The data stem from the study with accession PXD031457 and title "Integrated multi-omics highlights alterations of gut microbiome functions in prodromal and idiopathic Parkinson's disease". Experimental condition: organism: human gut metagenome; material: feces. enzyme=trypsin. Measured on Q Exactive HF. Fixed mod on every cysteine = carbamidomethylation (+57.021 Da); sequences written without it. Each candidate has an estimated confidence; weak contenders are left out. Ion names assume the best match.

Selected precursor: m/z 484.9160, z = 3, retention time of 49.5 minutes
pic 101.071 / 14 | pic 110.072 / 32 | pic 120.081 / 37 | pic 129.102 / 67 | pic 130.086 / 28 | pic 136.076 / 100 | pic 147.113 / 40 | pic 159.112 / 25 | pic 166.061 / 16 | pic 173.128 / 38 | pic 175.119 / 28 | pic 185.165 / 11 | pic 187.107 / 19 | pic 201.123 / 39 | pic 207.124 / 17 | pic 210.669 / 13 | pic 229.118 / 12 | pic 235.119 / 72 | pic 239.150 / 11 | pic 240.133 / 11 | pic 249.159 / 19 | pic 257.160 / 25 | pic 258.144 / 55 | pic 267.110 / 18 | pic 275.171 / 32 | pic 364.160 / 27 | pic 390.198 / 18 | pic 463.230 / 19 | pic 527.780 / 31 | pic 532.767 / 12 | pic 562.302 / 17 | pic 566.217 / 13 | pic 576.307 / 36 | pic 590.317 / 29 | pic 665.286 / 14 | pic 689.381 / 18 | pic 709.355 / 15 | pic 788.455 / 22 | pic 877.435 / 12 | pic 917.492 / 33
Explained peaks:
- y1-H2O, 129.10
- y2-NH3, 258.14
- y1, 147.11
- y10++, 576.31
- y8, 917.49
- y2, 275.17
- imm. H, 110.07
- y9++, 527.78
- y5, 590.32
- y1-NH3, 130.09
- internal-PHE, 364.16
- a2, 159.11
- y2-H2O, 257.16
- y7, 788.46
- internal-PHEV, 463.23
- b2, 187.11
- y6, 689.38
- y3, 390.20
- internal-PHEVV, 562.30
- imm. Q, 101.07
- b6, 665.29
Putative IDs:
#1 VSDPHEVVSLDQK [0.99]
PTMs: none | Molecular formula: C62H101N17O23 | Calculated mass: 1451.7256 Da | Explained intensity: 55% | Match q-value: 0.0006 | Measured neutral mass: 1451.726 Da